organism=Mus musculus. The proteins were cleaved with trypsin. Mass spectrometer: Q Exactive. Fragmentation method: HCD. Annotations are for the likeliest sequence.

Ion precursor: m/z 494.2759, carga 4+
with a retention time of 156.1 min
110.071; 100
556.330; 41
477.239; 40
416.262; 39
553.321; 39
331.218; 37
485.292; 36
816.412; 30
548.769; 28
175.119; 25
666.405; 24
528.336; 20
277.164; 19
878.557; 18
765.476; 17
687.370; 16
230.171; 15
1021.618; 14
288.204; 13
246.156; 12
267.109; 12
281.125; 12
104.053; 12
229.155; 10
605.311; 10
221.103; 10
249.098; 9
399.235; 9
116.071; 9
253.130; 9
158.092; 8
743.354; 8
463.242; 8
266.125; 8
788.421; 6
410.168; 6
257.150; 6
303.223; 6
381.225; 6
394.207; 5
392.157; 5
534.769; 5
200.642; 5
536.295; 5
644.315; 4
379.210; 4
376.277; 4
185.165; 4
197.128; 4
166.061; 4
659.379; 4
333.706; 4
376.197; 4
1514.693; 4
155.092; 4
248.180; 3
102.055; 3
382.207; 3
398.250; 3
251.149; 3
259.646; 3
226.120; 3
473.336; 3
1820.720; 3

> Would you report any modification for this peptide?
Yes, specifically a TMT 6/10/11-plex tag on the N-terminus and methylation on E8.

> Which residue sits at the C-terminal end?
R, arginine.

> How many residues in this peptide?
15 amino acid residues.

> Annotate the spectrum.
102.055 immonium E | 104.053 immonium M | 110.071 immonium H | 158.092 y1-17 | 175.119 y1 | 226.120 internal-PGA | 229.155 internal-E(me)L-28 | 230.171 intact tag | 249.098 internal-EH-18 | 251.149 internal-LH | 253.130 internal-HE(me)-28 | 257.150 internal-E(me)L | 266.125 internal-HQ | 267.109 internal-EH | 277.164 y4(2+) | 281.125 internal-HE(me) | 288.204 y2 | 303.223 a1 | 331.218 b1 | 333.706 y5(2+) | 376.197 internal-HE(me)L-18 | 379.210 internal-LHQ | 392.157 internal-EHE(me)-18 | 394.207 internal-HE(me)L | 398.250 y3-18 | 399.235 y3-17 | 410.168 internal-EHE(me) | 416.262 y3 | 477.239 b7(2+) | 485.292 b3 | 528.336 a4 | 536.295 y4-17 | 548.769 b8(2+) | 553.321 y4 | 556.330 b4 | 605.311 b9(2+) | 659.379 a5 | 666.405 y5 | 687.370 b5 | 765.476 y6 | 788.421 a6 | 816.412 b6 | 878.557 y7 | 1021.618 y8

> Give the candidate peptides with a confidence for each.
(tmt)-TPGAMEHE(me)LVLHQLR
Conf.: 90%
Lower-ranked matches: none

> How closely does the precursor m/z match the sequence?
Calculated m/z: 494.2753; error: +1.3 ppm.